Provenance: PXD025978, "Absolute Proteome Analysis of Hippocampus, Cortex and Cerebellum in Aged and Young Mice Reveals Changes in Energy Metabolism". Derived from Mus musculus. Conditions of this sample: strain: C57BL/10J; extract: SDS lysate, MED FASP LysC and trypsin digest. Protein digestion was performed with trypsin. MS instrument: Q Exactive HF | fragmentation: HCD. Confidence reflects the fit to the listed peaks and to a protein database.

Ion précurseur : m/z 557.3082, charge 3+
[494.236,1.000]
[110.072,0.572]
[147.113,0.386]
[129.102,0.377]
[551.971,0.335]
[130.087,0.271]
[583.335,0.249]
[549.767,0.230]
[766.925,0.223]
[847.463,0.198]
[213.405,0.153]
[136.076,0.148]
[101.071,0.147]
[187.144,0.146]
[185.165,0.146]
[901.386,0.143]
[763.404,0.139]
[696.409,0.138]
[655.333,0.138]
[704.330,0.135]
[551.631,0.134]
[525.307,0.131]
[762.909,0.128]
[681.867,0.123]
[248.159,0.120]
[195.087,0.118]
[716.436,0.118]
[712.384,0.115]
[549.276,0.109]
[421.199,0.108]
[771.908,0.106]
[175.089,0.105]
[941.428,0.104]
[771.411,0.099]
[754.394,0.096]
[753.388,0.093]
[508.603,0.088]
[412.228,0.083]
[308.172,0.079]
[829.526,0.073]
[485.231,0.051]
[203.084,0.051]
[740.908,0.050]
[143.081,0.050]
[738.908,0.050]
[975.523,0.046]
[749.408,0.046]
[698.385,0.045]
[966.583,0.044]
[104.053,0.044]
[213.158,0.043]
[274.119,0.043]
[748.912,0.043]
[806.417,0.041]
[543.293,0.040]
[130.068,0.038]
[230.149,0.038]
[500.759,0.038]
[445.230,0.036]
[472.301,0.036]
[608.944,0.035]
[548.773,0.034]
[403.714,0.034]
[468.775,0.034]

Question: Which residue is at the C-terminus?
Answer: Lysine, written K.

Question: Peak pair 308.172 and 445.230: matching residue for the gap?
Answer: The gap equals 137.058 and corresponds to histidine (H), which has a residue mass of 137.059.

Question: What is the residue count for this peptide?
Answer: Residues: 14.

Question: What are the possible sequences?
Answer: HGIHMQHIARQITK
Confidence in the match: 99%

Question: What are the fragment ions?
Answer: 147.113 (y1) | 248.159 (y2) | 716.436 (y6) | 829.526 (y7) | 966.583 (y8) | 681.867 (y11++) | 766.925 (y13++) | 195.087 (b2) | 308.172 (b3) | 445.230 (b4) | 704.330 (b6) | 421.199 (b7++) | 655.333 (b11++) | 129.102 (y1-H2O) | 130.087 (y1-NH3) | 230.149 (y2-H2O) | 753.388 (b13-H2O++) | 551.631 (parent-NH3+++) | 101.071 (Q immonium) | 104.053 (M immonium) | 110.072 (H immonium)

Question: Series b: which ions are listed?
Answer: b2, b3, b4, b6, b7 and b11.

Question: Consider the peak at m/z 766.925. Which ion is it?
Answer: The m/z 766.925 peak is y13++, meaning the last 13 residues (GIHMQHIARQITK), charge 2+.

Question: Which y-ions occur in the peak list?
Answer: y1, y2, y6, y7, y8, y11 and y13.